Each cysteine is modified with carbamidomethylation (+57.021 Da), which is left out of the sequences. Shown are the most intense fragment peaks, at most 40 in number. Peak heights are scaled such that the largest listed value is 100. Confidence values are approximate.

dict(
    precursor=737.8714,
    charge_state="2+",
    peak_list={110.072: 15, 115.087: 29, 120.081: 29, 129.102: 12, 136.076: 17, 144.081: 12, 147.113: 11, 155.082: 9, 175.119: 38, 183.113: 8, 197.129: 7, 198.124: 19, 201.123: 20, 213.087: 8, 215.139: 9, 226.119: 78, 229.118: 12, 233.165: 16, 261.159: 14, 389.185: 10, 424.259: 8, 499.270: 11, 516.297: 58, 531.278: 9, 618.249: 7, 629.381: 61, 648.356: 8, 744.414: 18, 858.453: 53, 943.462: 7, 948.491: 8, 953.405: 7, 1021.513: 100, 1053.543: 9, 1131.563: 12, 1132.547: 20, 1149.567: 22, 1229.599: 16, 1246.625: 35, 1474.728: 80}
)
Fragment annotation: 175.119 y1, 516.297 y4, 629.381 y5, 744.414 y6, 858.453 y7, 1021.513 y8, 1149.567 y9, 1246.625 y10, 229.118 b2, 499.270 y4-NH3, 1131.563 y9-H2O, 1132.547 y9-NH3, 1229.599 y10-NH3, 201.123 a2, 1474.728 precursor, 198.124 int(PQ-CO), 213.087 int(DP), 226.119 int(PQ), 389.185 int(PQY), 618.249 int(PQYND), 136.076 Imm-Y
Interpretation: IDPQYNDLPLMR 99%
Elemental formula: C65H103N17O20S
Calculated monoisotopic mass: 1473.7286 Da
Mass error: -0.2 ppm
Explained intensity: 75%
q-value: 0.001
Measured neutral mass: 1473.728 Da

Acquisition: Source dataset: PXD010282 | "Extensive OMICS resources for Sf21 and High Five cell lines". Species listed for the study: Spodoptera frugiperda and Trichoplusia ni. The protease used was trypsin. Fragment peaks have been charge-reduced to 1+ wherever their charge could be determined.